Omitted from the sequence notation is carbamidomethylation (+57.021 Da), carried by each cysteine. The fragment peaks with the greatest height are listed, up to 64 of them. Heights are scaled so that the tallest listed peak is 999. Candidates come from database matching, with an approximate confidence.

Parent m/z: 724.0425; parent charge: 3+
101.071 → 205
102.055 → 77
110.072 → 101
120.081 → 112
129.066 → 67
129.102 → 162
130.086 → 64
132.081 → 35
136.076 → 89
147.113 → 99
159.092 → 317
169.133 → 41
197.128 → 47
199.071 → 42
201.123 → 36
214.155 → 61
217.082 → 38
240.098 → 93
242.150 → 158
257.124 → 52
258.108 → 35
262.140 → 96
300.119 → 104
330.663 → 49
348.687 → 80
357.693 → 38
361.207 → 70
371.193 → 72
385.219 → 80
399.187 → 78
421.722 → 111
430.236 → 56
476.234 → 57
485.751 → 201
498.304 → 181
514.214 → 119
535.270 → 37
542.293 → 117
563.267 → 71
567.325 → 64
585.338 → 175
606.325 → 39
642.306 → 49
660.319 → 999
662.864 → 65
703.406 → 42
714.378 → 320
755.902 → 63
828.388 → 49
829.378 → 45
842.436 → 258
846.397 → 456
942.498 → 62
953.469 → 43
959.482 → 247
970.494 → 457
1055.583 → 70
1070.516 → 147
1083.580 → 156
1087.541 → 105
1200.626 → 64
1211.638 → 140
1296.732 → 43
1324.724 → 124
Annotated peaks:
m/z 147.113: y1 +K
m/z 262.140: y2 +D
m/z 361.207: y3 +V
m/z 476.234: y4 +D
m/z 563.267: y5 +S
m/z 660.319: y6 +P
m/z 330.663: y6^2
m/z 846.397: y7 +W
m/z 959.482: y8 +L
m/z 1087.541: y9 +Q
m/z 1200.626: y10 +L
m/z 385.219: b3 +RVE
m/z 498.304: b4 +L
m/z 585.338: b5 +S
m/z 714.378: b6 +E
m/z 357.693: b6^2
m/z 842.436: b7 +Q
m/z 421.722: b7^2
m/z 970.494: b8 +Q
m/z 485.751: b8^2
m/z 1083.580: b9 +L
m/z 542.293: b9^2
m/z 1211.638: b10 +Q
m/z 606.325: b10^2
m/z 1324.724: b11 +L
m/z 662.864: b11^2
m/z 755.902: b12^2 +W
m/z 129.102: y1-H2O
m/z 130.086: y1-NH3
m/z 642.306: y6-H2O
m/z 828.388: y7-H2O
m/z 829.378: y7-NH3
m/z 1070.516: y9-NH3
m/z 535.270: y9-H2O^2
m/z 120.081: b2-NH3^2
m/z 567.325: b5-H2O
m/z 348.687: b6-H2O^2
m/z 953.469: b8-NH3
m/z 942.498: a8
m/z 1055.583: a9
m/z 1296.732: a11
m/z 199.071: internal SE-H2O
m/z 201.123: internal LS
m/z 214.155: internal QL-CO
m/z 217.082: internal SE
m/z 240.098: internal EQ-H2O
m/z 242.150: internal QL
m/z 257.124: internal QQ
m/z 258.108: internal EQ
m/z 300.119: internal PSD
m/z 399.187: internal PSDV
m/z 514.214: internal PSDVD
m/z 101.071: Q immonium
m/z 102.055: E immonium
m/z 159.092: W immonium
Sequence: RVELSEQQLQLWPSDVDK
Probability: 0.99
PTMs: none
Calculated monoisotopic mass: 2169.1066 Da
Intensity explained: 93%
From protein: 2',3'-cyclic-nucleotide 3'-phosphodiesterase (CNP, P09543)
Location: 299-316
Observed mass: 2169.106 Da
Cleavage: one end was not made by the enzyme

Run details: In terms of species, the sample is from Homo sapiens. Sample conditions: material: brain; extract: sarkosyl-insoluble fraction; clinical group: Parkinson's disease; method: label-free LC-MS/MS, Q Exactive Plus. Digestion enzyme: trypsin. How were the ions fragmented? By HCD.